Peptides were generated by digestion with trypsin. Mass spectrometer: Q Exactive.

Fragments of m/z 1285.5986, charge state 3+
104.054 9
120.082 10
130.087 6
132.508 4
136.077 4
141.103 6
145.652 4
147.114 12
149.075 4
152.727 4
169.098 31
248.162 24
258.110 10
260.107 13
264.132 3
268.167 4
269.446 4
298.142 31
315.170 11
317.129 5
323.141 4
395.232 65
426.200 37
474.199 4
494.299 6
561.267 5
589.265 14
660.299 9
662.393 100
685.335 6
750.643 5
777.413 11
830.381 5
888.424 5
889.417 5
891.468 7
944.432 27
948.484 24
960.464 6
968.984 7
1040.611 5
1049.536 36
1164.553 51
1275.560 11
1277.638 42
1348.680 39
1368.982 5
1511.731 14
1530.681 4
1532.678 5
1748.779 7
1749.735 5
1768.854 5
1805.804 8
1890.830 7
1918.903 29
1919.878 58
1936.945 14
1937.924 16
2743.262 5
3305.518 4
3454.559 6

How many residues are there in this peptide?
The peptide is 35 residues long.

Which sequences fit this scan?
MQGYDVLHPMGWDAFGLPAEQYALDTGNDPAVFTK [confident, 99%]

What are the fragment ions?
y1 at 147.11, y2 at 248.16, y3 at 395.23, y4 at 494.30, y6 at 662.39, y7 at 777.41, y8 at 891.47, y9 at 948.48, y10 at 1049.54, y11 at 1164.55, y12 at 1277.64, y13 at 1348.68, y14 at 1511.73, y16 at 1768.85, y18 at 1936.95, y18^2+ at 968.98, b2 at 260.11, b3 at 317.13, b8 at 944.43, b13 at 1530.68, b15 at 1748.78, b16 at 1805.80, y1-NH3 at 130.09, y18-H2O at 1918.90, y18-NH3 at 1919.88, y18-NH3^2+ at 960.46, internal PA-CO at 141.10, internal PA at 169.10, internal EQ at 258.11, internal GLP at 268.17, internal PAE at 298.14, internal PAEQ at 426.20, internal PAEQY at 589.27, internal PAEQYA at 660.30, immonium M at 104.05, immonium F at 120.08, immonium Y at 136.08

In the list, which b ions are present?
b2, b3, b8, b13, b15 and b16.